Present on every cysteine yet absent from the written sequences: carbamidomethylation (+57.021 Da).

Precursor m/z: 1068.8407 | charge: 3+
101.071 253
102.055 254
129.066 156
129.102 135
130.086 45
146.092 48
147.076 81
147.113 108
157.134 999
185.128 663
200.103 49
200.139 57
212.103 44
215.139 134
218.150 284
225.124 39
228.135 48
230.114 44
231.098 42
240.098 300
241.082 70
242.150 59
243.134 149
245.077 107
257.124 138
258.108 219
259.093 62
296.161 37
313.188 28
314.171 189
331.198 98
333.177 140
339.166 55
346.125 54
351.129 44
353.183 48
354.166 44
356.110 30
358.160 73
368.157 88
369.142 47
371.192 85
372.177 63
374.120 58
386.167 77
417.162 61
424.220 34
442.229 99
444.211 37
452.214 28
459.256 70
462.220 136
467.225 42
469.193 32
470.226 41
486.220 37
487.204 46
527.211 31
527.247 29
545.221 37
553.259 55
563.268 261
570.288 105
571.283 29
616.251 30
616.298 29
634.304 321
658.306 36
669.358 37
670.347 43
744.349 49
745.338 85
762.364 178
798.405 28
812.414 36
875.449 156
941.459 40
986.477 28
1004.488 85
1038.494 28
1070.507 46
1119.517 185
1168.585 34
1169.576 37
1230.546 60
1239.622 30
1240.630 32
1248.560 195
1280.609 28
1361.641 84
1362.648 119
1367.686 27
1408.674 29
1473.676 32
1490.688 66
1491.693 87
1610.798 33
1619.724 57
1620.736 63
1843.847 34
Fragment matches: no ion series assigned
Top hit: unidentified
Precursor neutral mass: 3203.500 Da

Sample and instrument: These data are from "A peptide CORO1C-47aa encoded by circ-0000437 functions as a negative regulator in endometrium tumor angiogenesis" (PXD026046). The sample material stems from Homo sapiens. Recorded for this sample: strain: Ishikawa; material: cells; treatment: anti-HA immunoprecipitation. Proteolysis: trypsin. The fragmentation method was HCD, and the measurements were made on LTQ Orbitrap Elite.